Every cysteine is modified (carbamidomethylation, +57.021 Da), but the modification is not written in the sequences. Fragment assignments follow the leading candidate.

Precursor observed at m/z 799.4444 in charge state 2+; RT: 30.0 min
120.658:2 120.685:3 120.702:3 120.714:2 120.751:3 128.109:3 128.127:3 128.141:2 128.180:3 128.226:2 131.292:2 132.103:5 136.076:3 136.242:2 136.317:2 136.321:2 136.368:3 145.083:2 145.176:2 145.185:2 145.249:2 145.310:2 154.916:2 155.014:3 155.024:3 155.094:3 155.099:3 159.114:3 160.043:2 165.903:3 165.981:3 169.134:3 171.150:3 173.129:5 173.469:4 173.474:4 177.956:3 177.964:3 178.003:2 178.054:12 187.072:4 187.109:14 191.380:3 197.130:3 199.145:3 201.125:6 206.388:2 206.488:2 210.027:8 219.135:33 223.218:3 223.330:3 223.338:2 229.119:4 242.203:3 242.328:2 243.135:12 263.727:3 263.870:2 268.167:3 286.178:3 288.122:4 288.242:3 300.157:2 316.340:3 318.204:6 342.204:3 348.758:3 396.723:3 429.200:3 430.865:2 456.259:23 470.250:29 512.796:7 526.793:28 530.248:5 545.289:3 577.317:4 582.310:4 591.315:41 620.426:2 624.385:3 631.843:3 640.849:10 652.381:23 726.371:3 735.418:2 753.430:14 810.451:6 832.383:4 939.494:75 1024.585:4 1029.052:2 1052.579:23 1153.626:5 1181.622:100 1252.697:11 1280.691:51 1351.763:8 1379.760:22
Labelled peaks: 132.10 -> y1 +L; 219.14 -> y2 +S; 318.20 -> y3 +V; 456.26 -> b4; 652.38 -> b6 +PV; 753.43 -> b7 +T; 810.45 -> b8 +G; 939.49 -> b9 +E; 470.25 -> b9(2+); 1052.58 -> b10 +I; 526.79 -> b10(2+); 1181.62 -> b11 +E; 591.32 -> b11(2+); 1280.69 -> b12 +V; 640.85 -> b12(2+); 1379.76 -> b13 +V; 201.13 -> y2-18; 735.42 -> b7-18; 396.72 -> b8-18(2+); 582.31 -> b11-18(2+); 631.84 -> b12-18(2+); 624.39 -> a6; 1024.59 -> a10; 1153.63 -> a11; 1252.70 -> a12; 1351.76 -> a13; 159.11 -> VS-28 internal; 169.13 -> PV-28 internal; 171.15 -> VV-28 internal; 187.07 -> GE internal; 187.11 -> VS internal; 197.13 -> PV internal; 199.15 -> VV internal; 229.12 -> ID internal; 243.14 -> EI internal; 268.17 -> VVS-18 internal; 286.18 -> VVS internal; 288.12 -> TGE internal; 300.16 -> GEI internal; 342.20 -> IEV internal; 429.20 -> GEIE internal
Interpretation: ARIDPVTGEIEVVSL, probability 0.99
Monoisotopic mass: 1596.8723 Da; Precursor mass error: +1.2 ppm; Backbone bonds with an ion: 10 of 14; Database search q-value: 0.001; Source protein: Heptaheme protein (KsCSTR_28150, Q1Q0T8); Protein positions: 57-71; Taxon: Kuenenia stuttgartiensis; Neutral mass: 1596.874 Da; Termini: one end was not made by the enzyme; Residues whose order the peaks leave open: A1-D4, P5-V6

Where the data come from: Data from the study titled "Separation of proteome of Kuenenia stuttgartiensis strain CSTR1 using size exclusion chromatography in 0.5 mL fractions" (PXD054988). Sample from Candidatus Kuenenia stuttgartensis. enzyme=trypsin. Mass spectrometer: Orbitrap Fusion. Fragmentation method: HCD.